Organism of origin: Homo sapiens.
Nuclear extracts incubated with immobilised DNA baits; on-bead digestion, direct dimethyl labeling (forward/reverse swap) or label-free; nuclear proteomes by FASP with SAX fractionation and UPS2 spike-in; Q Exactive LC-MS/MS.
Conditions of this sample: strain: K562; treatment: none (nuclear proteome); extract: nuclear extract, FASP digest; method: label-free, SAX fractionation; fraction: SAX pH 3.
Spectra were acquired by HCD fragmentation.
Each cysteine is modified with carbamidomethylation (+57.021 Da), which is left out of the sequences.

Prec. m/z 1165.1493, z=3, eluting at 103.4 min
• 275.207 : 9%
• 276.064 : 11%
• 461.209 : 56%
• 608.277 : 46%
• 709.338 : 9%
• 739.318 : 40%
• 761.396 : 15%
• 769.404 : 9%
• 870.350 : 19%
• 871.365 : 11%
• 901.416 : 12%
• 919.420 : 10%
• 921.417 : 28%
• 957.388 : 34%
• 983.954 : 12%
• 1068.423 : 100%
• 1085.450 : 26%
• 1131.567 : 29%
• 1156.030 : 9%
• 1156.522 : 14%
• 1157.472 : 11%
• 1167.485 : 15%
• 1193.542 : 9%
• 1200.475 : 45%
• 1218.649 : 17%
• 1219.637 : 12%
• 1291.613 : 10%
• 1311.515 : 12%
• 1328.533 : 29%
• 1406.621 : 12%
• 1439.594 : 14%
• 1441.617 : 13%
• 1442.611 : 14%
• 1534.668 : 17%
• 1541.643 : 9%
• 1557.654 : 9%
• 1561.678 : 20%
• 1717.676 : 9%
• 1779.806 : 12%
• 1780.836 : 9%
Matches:
#1 LANHPLDCPICDQGGECDLQDQSMMFGNDR, almost certain
PTMs: only the fixed ones
Chemical formula: C140H217N43O52S5
Theoretical neutral mass: 3492.4261 Da
Protein's organism: Homo sapiens
Residues whose order the peaks leave open: L1-D7, P9-I10, C11-D12, G14-D18, G27-R30
Peaks accounted for: 1068.423 -> y9-NH3 | 461.209 -> y4 | 608.277 -> y5 | 1200.475 -> y10 | 739.318 -> y6 | 957.388 -> y8 | 1131.567 -> b10 | 1328.533 -> y11 | 921.417 -> b8 | 1085.450 -> y9 | 870.350 -> y7 | 1534.668 -> b13 | 761.396 -> b7 | 1442.611 -> y12 iso1 | 1441.617 -> y12 | 1311.515 -> y11-NH3 | 1406.621 -> b12 | 276.064 -> DC internal